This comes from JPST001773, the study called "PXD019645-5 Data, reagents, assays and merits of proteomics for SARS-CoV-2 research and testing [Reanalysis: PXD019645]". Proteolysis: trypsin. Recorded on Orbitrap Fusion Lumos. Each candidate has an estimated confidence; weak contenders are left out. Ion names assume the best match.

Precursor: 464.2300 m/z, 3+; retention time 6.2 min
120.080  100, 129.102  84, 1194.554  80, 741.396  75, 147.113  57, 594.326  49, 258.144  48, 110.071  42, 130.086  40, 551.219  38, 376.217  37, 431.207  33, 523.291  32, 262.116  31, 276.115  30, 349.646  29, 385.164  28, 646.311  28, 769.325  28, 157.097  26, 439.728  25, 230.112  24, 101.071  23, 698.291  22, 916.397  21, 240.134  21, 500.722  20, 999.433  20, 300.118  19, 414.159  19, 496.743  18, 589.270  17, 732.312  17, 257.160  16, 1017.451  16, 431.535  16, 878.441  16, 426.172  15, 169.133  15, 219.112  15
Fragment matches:
  147.113 y1 +K
  376.217 y3 +TQ
  523.291 y4 +F
  594.326 y5 +A
  741.396 y6 +F
  878.441 y7 +H
  439.728 y7^2+
  496.743 y8^2+ +N
  1194.554 y10 +SD
  646.311 y11^2+ +P
  431.207 y11^3+
  129.102 y1-H2O
  130.086 y1-NH3
  257.160 y2-H2O
  258.144 y2-NH3
  589.270 y10-NH3^2+
  169.133 a2
  219.112 internal FA
  230.112 internal TQ
  300.118 internal PSD
  414.159 internal PSDN
  551.219 internal PSDNH
  698.291 internal PSDNHF
  101.071 immonium Q
  110.071 immonium H
  120.080 immonium F
Plausible peptides:
#1 VPSDNHFAFTQK, secure, 99%
Modifications: none; Elemental formula: C63H91N17O19; Monoisotopic mass: 1389.6677 Da; Intensity explained: 75%; Bond coverage: 9 of 11; Precursor neutral mass: 1389.668 Da; Residues whose order the peaks leave open: S3-D4, T10-Q11